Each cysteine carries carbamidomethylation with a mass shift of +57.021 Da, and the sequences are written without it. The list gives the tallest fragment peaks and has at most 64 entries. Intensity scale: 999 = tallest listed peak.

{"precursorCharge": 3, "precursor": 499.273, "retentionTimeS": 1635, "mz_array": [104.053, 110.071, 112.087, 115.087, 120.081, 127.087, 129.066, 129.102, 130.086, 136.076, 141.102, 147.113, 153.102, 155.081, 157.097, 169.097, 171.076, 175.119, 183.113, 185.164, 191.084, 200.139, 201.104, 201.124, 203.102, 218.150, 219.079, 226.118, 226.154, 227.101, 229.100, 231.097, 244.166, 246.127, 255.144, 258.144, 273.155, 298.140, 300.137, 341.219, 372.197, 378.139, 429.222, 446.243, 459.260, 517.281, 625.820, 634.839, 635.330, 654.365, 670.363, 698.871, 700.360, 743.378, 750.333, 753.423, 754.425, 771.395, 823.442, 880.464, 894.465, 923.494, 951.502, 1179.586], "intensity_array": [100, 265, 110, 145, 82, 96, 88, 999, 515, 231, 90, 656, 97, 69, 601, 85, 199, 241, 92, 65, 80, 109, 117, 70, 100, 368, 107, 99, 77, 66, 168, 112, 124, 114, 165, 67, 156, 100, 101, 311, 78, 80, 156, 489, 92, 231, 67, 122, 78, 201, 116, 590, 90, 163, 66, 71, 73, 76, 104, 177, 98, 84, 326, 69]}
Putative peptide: VGAGSRPKPEAPMAK [99%]
Mods: none; Calculated monoisotopic mass: 1494.7977 Da; Share of listed intensity explained: 61%; Protein match: MICAL-like protein 2 (MICALL2, Q8IY33); Location: 548-562; Observed mass: 1494.797 Da; Order not fixed by the main ion series: G4-K8, P9-E10, P12-M13
Peak annotations: M immonium 104.05, R-NH3 immonium 112.09, int(GA) 129.07, a2 129.10, y1-NH3 130.09, int(AP-CO) 141.10, y1 147.11, b2 157.10, int(AP) 169.10, a3 200.14, int(PM-CO) 201.10, y2-NH3 201.12, y2 218.15, int(PK) 226.15, int(PE) 227.10, int(PM) 229.10, int(PEA) 298.14, int(APM) 300.14, y7^2+ 372.20, y4-NH3 429.22, y4 446.24, y5 517.28, y12^2+ 634.84, y13^2+ 670.36, y14^2+ 698.87, y7 743.38, b8 753.42, y9-NH3 951.50

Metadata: The sample analysed here came from Homo sapiens. The sample: material: cell line; strain: OVKATE. Proteolytic enzyme: trypsin. Fragmentation mode: HCD.